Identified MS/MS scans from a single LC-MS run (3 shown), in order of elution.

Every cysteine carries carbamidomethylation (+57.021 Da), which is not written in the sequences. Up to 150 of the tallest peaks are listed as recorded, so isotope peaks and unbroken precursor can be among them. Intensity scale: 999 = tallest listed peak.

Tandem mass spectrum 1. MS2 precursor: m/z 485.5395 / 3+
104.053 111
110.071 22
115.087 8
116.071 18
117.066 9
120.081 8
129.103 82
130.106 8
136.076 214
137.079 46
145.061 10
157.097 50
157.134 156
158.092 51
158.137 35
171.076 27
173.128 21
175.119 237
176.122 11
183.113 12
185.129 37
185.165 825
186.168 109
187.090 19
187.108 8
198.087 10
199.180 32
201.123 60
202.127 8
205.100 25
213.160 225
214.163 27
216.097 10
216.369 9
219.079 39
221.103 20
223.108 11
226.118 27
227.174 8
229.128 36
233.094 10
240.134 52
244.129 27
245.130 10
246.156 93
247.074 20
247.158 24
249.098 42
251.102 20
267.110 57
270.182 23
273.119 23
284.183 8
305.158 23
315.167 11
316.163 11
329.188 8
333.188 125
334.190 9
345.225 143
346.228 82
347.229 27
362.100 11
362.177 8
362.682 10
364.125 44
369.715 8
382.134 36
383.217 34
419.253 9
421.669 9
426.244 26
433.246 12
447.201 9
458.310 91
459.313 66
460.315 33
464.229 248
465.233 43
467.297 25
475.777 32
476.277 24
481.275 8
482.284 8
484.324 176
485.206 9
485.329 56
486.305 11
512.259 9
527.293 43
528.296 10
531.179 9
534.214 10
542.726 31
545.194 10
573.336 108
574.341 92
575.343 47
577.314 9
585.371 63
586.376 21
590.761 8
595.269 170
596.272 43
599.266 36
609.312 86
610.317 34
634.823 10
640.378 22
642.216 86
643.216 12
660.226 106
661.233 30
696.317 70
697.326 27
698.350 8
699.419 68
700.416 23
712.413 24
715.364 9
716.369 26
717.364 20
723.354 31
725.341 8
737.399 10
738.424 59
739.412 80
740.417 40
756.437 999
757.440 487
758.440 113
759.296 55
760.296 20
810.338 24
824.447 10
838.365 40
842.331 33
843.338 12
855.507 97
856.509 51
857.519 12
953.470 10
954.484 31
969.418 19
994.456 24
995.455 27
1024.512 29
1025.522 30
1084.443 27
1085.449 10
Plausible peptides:
  EHDYDVTMMSAR (high)
Ion assignments: 104.053 = immonium M, 110.071 = immonium H, 136.076 = immonium Y, 137.079 = immonium Y M+1, 158.092 = y1-NH3, 175.119 = y1, 176.122 = y1 M+1, 229.128 = y2-NH3, 246.156 = y2, 247.158 = y2 M+1, 249.098 = b2-H2O, 267.110 = b2, 316.163 = y3-NH3, 333.188 = y3, 334.190 = y3 M+1, 364.125 = b3-H2O, 382.134 = b3, 421.669 = b7-H2O++, 447.201 = y4-NH3, 464.229 = y4, 465.233 = y4 M+1, 545.194 = b4, 595.269 = y5, 596.272 = y5 M+1, 642.216 = b5-H2O, 643.216 = b5-H2O M+1, 660.226 = b5, 661.233 = b5 M+1, 696.317 = y6, 697.326 = y6 M+1, 759.296 = b6, 760.296 = b6 M+1, 842.331 = b7-H2O, 843.338 = b7-H2O M+1
Further peaks fit a co-eluting peptide: ALDKAESYDIVAR, 3+, precursor 484.26. Ions: 185.129 = b2, 345.225 = y3, 458.310 = y4, 573.336 = y5, 715.364 = b7

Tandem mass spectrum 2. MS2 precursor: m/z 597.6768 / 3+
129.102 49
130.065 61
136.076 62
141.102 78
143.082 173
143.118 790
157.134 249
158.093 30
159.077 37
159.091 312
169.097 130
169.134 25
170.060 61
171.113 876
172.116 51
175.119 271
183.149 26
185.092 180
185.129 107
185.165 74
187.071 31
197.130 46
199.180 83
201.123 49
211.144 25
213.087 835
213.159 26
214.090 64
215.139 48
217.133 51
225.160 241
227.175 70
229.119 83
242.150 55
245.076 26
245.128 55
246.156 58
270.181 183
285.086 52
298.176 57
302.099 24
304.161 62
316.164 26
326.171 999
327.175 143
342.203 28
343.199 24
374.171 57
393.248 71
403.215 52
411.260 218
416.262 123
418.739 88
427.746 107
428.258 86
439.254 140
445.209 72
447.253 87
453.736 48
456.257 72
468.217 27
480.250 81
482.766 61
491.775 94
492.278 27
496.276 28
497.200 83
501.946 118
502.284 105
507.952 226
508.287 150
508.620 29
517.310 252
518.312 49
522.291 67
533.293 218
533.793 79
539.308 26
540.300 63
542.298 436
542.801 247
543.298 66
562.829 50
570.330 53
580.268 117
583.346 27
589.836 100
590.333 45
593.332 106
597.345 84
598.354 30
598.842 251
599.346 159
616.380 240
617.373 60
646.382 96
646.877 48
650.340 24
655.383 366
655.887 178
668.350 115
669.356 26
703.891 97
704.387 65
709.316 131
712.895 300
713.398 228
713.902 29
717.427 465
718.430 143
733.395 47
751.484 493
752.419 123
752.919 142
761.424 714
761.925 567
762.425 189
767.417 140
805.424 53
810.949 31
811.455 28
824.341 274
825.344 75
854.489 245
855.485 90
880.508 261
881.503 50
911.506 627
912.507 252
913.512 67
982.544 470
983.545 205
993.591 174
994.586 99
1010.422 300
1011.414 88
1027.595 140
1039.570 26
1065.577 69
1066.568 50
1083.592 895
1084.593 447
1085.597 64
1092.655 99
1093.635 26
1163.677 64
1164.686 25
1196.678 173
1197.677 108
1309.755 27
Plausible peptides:
  GLVPDLITAGHTVTGLAR (high)
Ion assignments: 143.118 = a2, 157.134 = LA-CO internal, 158.093 = y1-NH3, 159.077 = TG internal, 169.134 = VP-CO internal, 171.113 = b2, 172.116 = b2 M+1, 175.119 = y1, 185.092 = PD-CO internal, 185.129 = LA internal, 185.165 = LV-CO internal, 197.130 = VP internal, 199.180 = LI-CO internal, 201.123 = TV internal, 213.087 = PD internal, 213.159 = LV internal, 214.090 = PD internal M+1, 215.139 = IT internal, 227.175 = LI internal, 229.119 = DL internal, 242.150 = GLA internal, 246.156 = y2, 270.181 = b3, 326.171 = PDL internal, 327.175 = PDL internal M+1, 342.203 = DLI internal, 343.199 = ITAG internal, 416.262 = y4, 418.739 = y8-H2O++, 427.746 = y8++, 439.254 = PDLI internal, 447.253 = y9-H2O++, 456.257 = y9++, 482.766 = y10-H2O++, 491.775 = y10++, 492.278 = y10++ M+1, 507.952 = y15+++, 508.287 = y15+++ M+1, 508.620 = y15+++ M+2, 517.310 = y5, 518.312 = y5 M+1, 533.293 = y11-H2O++, 533.793 = y11-H2O++ M+1, 540.300 = PDLIT internal, 542.298 = y11++, 542.801 = y11++ M+1, 543.298 = y11++ M+2, 589.836 = y12-H2O++, 590.333 = y12-H2O++ M+1, 616.380 = y6, 646.382 = y13-H2O++, 655.383 = y13++, 655.887 = y13++ M+1, 703.891 = y14-H2O++, 704.387 = y14-H2O++ M+1, 712.895 = y14++, 713.398 = y14++ M+1, 713.902 = y14++ M+2, 717.427 = y7, 718.430 = y7 M+1, 752.419 = y15-H2O++, 752.919 = y15-H2O++ M+1, 761.424 = y15++, 761.925 = y15++ M+1, 762.425 = y15++ M+2, 854.489 = y8, 855.485 = y8 M+1, 880.508 = b9, 911.506 = y9, 912.507 = y9 M+1, 913.512 = y9 M+2, 982.544 = y10, 983.545 = y10 M+1, 1065.577 = y11-H2O, 1083.592 = y11, 1084.593 = y11 M+1, 1085.597 = y11 M+2, 1196.678 = y12, 1197.677 = y12 M+1, 1309.755 = y13
Further peaks fit a co-eluting peptide: APFEPLLPGVR, 2+, precursor 598.35. Ions: 169.097 = b2, 316.164 = b3, 428.258 = y4, 445.209 = b4, 751.484 = y7, 1027.595 = y9

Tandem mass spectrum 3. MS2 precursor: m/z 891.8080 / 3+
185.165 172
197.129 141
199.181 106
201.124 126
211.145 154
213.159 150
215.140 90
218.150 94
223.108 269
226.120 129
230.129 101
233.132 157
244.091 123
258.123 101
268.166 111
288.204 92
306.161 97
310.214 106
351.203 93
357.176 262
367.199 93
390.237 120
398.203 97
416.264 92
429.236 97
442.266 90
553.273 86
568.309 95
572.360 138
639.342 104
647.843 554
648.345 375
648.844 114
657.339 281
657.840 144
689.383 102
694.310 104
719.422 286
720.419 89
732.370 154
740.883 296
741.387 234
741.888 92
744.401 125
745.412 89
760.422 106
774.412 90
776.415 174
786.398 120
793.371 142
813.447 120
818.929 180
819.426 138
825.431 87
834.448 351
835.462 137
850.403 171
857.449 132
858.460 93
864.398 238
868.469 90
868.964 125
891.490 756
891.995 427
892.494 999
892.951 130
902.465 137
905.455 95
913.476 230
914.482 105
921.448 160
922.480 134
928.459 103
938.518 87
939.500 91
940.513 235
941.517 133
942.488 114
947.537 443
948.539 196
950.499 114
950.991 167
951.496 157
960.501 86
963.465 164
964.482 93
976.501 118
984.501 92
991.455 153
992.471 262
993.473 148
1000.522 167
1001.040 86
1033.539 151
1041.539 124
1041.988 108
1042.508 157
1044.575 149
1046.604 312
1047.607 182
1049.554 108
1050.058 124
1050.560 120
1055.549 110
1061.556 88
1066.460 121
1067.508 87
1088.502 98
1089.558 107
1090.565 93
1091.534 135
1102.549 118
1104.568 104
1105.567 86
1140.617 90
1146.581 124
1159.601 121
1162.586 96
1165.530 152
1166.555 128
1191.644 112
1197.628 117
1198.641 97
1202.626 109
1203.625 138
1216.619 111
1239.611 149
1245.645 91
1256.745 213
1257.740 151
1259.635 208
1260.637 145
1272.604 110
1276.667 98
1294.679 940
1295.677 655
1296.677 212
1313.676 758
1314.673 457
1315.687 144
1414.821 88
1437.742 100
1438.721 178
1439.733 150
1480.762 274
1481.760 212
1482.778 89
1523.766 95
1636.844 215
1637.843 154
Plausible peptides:
  WAGPASAALLVGVWPGNLHSALDATAK (fairly high)
Ion assignments: 201.124 = y2-NH3, 218.150 = y2, 226.120 = AGP internal, 230.129 = a2, 258.123 = b2, 390.237 = y4, 398.203 = PASAA internal, 647.843 = y13++, 648.345 = y13++ M+1, 648.844 = y13++ M+2, 689.383 = y7, 732.370 = y14-NH3++, 740.883 = y14++, 741.387 = y14++ M+1, 741.888 = y14++ M+2, 776.415 = y8, 818.929 = y16++, 819.426 = y16++ M+1, 825.431 = b9, 868.469 = y17++, 868.964 = y17++ M+1, 913.476 = y9, 914.482 = y9 M+1, 938.518 = b10, 940.513 = b19-H2O++, 984.501 = b20-NH3++, 1140.617 = y11, 1197.628 = y12, 1198.641 = y12 M+1, 1276.667 = y13-H2O, 1294.679 = y13, 1295.677 = y13 M+1, 1296.677 = y13 M+2, 1480.762 = y14, 1481.760 = y14 M+1, 1636.844 = y16, 1637.843 = y16 M+1

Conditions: The analysed material came from Frankia alni ACN14a. Proteins were subjected to digestion with trypsin. The instrument in this experiment was Q Exactive.